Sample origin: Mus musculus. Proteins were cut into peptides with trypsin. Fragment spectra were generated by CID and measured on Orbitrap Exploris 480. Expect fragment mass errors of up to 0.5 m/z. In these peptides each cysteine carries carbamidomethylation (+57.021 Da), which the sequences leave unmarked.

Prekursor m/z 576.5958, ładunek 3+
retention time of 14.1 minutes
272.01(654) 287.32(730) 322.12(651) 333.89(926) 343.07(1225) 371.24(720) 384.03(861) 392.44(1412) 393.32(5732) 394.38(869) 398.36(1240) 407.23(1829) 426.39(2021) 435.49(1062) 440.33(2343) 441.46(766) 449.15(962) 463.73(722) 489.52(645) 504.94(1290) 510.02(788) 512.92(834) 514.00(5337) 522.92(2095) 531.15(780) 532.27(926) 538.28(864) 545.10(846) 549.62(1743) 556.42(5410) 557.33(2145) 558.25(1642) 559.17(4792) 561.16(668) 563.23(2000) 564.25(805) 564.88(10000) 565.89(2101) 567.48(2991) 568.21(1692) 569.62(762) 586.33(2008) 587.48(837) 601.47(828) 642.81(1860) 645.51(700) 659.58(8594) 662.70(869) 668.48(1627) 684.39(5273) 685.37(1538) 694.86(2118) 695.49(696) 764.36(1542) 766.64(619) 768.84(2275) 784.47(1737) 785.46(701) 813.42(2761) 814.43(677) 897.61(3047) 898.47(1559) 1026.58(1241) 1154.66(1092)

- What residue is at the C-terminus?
  The residue is arginine (R).

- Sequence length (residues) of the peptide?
  14 residues in total.

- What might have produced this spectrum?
  EADKCPTLEQYAM(ox)R (almost certain, 99%)

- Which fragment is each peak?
  322.12 = y2, 393.32 = y3, 394.38 = y3 M+1, 407.23 = y6 2+, 463.73 = y7 2+, 510.02 = y12 3+, 514.00 = b9-H2O 2+ or y8 2+, 522.92 = b9 2+, 538.28 = y4-H2O, 556.42 = y4, 557.33 = y4 M+1, 563.23 = y9 2+, 586.33 = b5-H2O, 587.48 = b5-H2O M+1, 642.81 = y10 2+, 659.58 = b11-H2O 2+, 668.48 = b11 2+, 684.39 = y5, 685.37 = y5 M+1, 694.86 = b12-H2O 2+, 764.36 = y12 2+, 813.42 = y6, 814.43 = y6 M+1, 1026.58 = b9-H2O

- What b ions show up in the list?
  b9 and b11.